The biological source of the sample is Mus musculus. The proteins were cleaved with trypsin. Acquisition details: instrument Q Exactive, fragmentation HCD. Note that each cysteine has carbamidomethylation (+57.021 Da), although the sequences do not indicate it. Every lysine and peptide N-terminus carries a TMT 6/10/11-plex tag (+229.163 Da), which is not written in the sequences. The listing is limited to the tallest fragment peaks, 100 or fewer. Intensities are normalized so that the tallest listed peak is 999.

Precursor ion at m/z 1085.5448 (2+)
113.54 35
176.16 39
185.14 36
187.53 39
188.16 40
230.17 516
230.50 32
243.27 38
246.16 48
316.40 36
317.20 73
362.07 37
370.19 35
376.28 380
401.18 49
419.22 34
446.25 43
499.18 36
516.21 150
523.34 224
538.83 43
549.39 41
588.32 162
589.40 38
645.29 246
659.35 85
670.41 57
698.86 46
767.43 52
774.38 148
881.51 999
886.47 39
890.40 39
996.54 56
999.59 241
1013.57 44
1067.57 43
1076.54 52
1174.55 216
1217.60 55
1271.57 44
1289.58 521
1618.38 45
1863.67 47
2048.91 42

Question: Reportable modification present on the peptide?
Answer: No modification to report.

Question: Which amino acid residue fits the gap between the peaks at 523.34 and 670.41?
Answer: The observed gap, 147.07, agrees with the residue mass of phenylalanine (F), 147.07.

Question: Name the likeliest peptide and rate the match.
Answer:
#1 SEAAADREDDPNFFK 0.99

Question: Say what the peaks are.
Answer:
376.28  y1
523.34  y2
670.41  y3
881.51  y5
996.54  y6
698.86  y9++
317.20  b1
446.25  b2
588.32  b4
659.35  b5
774.38  b6
1174.55  b9
1289.58  b10
645.29  b10++
767.43  y4-NH3
1271.57  b10-H2O
1076.54  precursor-H2O++
401.18  DRE internal
516.21  DRED internal
230.17  whole tag

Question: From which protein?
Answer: Glutamate dehydrogenase 1, mitochondrial (Glud1, P26443), residues 54 to 68.